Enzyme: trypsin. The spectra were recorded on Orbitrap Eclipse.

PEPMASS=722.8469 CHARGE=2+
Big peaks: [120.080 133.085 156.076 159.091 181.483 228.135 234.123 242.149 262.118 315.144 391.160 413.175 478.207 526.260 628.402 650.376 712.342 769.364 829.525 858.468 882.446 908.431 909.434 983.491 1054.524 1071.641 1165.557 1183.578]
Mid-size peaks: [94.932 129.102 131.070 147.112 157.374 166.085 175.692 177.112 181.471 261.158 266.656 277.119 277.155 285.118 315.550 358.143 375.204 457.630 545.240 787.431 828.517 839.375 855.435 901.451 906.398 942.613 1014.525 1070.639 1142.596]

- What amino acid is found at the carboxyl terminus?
  H, that is, histidine.

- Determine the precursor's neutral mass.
  By the relation M = (m/z − 1.00728) × 2, M is 1443.679 Da.

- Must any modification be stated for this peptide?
  None to report.

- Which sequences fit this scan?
    NFEATLGWLQEH (0.99)

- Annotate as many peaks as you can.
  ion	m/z
y1+	156.076
y2+	285.118
y3+	413.175
y4+	526.260
y5+	712.342
y6+	769.364
y7+	882.446
y8+	983.491
y9+	1054.524
y10+	1183.578
b2+	262.118
b3+	391.160
y10-H2O+	1165.557
b5-H2O+	545.240
a2+	234.123
int. LQ	242.149
int. FE	277.119
immonium F	120.080
immonium W	159.091